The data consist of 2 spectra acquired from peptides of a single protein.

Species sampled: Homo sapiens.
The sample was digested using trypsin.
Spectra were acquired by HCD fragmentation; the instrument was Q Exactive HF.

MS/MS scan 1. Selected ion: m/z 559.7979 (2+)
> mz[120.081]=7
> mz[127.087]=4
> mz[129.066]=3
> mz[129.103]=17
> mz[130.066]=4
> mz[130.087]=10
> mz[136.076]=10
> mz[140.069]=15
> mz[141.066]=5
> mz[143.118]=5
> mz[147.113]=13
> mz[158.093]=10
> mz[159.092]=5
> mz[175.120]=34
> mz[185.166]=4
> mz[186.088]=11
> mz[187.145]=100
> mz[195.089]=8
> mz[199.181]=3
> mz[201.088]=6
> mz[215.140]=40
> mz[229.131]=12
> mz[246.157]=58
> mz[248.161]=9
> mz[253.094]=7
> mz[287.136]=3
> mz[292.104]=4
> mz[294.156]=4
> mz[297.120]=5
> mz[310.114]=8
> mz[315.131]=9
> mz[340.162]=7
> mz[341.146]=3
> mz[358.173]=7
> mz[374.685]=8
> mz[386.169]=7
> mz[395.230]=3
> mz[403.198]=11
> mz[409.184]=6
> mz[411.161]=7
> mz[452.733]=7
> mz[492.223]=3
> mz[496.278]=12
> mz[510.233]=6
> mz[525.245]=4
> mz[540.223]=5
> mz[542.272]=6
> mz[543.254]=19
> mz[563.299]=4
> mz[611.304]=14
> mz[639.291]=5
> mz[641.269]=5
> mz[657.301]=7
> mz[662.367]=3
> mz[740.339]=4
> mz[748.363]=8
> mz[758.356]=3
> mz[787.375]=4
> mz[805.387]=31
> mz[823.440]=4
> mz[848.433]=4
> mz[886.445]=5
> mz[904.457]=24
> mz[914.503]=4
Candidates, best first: {"TLVGHDTFTK": "99%"}
Fragment ions: 120.081 -> F immonium | 129.103 -> y1-H2O | 130.087 -> y1-NH3 | 147.113 -> y1 | 187.145 -> a2 | 195.089 -> internal GH | 215.140 -> b2 | 248.161 -> y2 | 253.094 -> internal HD | 294.156 -> internal VGH | 310.114 -> internal GHD | 374.685 -> y6^2 | 395.230 -> y3 | 403.198 -> y7^2 | 409.184 -> internal VGHD | 411.161 -> internal GHDT | 452.733 -> y8^2 | 496.278 -> y4 | 611.304 -> y5 | 748.363 -> y6 | 787.375 -> y7-H2O | 805.387 -> y7 | 886.445 -> y8-H2O | 904.457 -> y8

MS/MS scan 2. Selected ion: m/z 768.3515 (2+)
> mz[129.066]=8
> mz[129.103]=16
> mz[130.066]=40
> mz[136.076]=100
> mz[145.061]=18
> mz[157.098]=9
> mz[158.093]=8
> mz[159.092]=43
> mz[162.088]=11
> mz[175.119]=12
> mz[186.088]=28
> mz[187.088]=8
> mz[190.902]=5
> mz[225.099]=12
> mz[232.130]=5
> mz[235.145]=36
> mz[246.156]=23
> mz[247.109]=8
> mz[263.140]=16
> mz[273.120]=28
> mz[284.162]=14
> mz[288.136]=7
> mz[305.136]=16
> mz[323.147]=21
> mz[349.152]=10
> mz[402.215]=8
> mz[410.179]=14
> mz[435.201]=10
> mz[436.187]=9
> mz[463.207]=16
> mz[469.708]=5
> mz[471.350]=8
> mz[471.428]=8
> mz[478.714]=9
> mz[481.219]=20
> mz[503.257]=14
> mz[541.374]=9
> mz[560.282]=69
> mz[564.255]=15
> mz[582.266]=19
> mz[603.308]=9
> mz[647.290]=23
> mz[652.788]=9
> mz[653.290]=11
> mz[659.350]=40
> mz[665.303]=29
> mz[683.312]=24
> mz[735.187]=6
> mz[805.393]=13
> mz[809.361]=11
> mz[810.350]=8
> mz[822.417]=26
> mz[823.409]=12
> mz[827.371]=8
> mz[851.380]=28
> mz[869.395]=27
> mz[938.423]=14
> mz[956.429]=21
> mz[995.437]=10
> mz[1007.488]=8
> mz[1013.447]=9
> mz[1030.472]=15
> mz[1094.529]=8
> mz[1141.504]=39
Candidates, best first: {"NAHSATTWSGQYVGG": "99%"}
Fragment ions: 129.103 -> internal VG-CO | 136.076 -> Y immonium | 145.061 -> internal SG | 157.098 -> internal VG | 158.093 -> a2 | 159.092 -> W immonium | 186.088 -> b2 | 225.099 -> internal HS | 232.130 -> y3 | 235.145 -> internal YV-CO | 263.140 -> internal YV | 273.120 -> internal SGQ | 288.136 -> internal TW | 305.136 -> b3-H2O | 323.147 -> b3 | 349.152 -> internal GQY | 410.179 -> b4 | 435.201 -> b8^2 | 436.187 -> internal SGQY | 463.207 -> b5-H2O | 469.708 -> b9-H2O^2 | 478.714 -> b9^2 | 481.219 -> b5 | 564.255 -> b6-H2O | 582.266 -> b6 | 652.788 -> b12^2 | 653.290 -> b12^2+i | 665.303 -> b7-H2O | 683.312 -> b7 | 851.380 -> b8-H2O | 869.395 -> b8 | 938.423 -> b9-H2O | 956.429 -> b9 | 995.437 -> b10-H2O | 1013.447 -> b10 | 1141.504 -> b11

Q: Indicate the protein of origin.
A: Streptavidin (P22629, Streptomyces avidinii).

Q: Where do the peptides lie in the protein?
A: NAHSATTWSGQYVGG (109-123), TLVGHDTFTK (147-156).

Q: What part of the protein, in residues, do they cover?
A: 25 of 183 residues; coverage 14%.